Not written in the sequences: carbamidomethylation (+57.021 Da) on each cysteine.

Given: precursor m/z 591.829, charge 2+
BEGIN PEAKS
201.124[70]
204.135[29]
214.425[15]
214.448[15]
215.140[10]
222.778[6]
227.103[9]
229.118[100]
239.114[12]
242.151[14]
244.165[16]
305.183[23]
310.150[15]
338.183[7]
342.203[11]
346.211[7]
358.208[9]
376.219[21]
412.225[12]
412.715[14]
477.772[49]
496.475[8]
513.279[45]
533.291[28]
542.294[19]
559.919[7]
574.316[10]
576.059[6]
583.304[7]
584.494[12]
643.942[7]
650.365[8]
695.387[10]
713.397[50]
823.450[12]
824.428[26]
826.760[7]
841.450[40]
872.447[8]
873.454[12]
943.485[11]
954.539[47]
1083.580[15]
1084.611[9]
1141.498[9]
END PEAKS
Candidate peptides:
1) VEIQK[+72.0211]HATGK (favoured, 75%)
What each peak is: 201.124: a2 | 204.135: y2 | 229.118: b2 | 242.151: IQ internal | 305.183: y3 | 310.150: HAT internal | 338.183: K[+72.0211]H internal | 342.203: b3 | 358.208: y4-H2O | 376.219: y4 | 412.225: y7-H2O(2+) | 412.715: y7-NH3(2+) | 477.772: y8(2+) | 513.279: y5 | 533.291: y9-H2O(2+) | 542.294: y9(2+) | 695.387: y6-H2O | 713.397: y6 | 823.450: y7-H2O | 824.428: y7-NH3 | 841.450: y7 | 954.539: y8 | 1083.580: y9

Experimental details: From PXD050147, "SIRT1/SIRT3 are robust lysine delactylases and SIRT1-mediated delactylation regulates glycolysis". The sample originates from Homo sapiens. Conditions of this sample: strain: HepG2; material: cells; health: hepatoblastoma; genotype: SIRT1 knockout; extract: lysine lactylation peptide enrichment (pan anti-Kla). Cleaved with trypsin. The mass spectrometer used was Q Exactive HF, with HCD as the fragmentation method.